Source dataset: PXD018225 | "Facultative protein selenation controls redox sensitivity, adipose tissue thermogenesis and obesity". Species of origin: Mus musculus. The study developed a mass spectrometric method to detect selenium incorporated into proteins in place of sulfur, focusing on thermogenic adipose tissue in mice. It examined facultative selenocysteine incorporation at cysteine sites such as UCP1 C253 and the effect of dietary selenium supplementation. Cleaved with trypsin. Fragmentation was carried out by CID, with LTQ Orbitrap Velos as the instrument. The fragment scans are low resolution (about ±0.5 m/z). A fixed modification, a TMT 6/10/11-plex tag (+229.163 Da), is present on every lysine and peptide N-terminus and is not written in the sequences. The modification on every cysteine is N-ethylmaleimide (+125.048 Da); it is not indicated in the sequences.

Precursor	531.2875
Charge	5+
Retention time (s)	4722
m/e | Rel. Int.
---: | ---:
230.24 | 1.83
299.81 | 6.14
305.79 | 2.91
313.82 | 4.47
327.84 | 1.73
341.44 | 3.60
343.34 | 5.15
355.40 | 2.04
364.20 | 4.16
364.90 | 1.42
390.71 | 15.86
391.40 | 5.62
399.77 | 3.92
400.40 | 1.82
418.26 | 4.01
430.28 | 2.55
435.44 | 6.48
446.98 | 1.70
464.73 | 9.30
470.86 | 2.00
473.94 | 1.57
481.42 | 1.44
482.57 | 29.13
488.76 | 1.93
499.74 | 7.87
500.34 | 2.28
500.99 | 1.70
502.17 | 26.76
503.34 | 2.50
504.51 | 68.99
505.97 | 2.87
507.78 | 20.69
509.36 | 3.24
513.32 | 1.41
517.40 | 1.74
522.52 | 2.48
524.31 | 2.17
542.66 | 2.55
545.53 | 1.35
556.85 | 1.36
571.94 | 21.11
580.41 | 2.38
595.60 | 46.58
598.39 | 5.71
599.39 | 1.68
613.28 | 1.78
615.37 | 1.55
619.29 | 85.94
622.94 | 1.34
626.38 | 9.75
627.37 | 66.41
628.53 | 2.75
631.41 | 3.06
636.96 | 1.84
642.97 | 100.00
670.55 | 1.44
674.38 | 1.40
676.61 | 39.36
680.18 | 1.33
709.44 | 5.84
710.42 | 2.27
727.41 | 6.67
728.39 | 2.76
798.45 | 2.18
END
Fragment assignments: y14(3+) at 571.94, y15(3+) +A at 595.60, y16(3+) +A at 619.29, y17(3+) +A at 642.97, y18(3+) +T at 676.61, b1 +I at 343.34, b3 +PW at 626.38, b4 +T at 727.41, b5 +A at 798.45, b4-H2O at 709.44, b4-H2O iso1 at 710.42, b4 iso1 at 728.39
Assignment: IPWTAAASELREHFAQFGHVR [0.99]
Modified residues: only the fixed ones
Calculated mass: 2651.3924 Da
Error: +3.3 ppm
Intensity explained: 48%
Bonds covered: 6 of 20
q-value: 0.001
Protein: SRA stem-loop-interacting RNA-binding protein, mitochondrial (Slirp, Q9D8T7)
Position in protein: 26-46
Precursor neutral mass: 2651.401 Da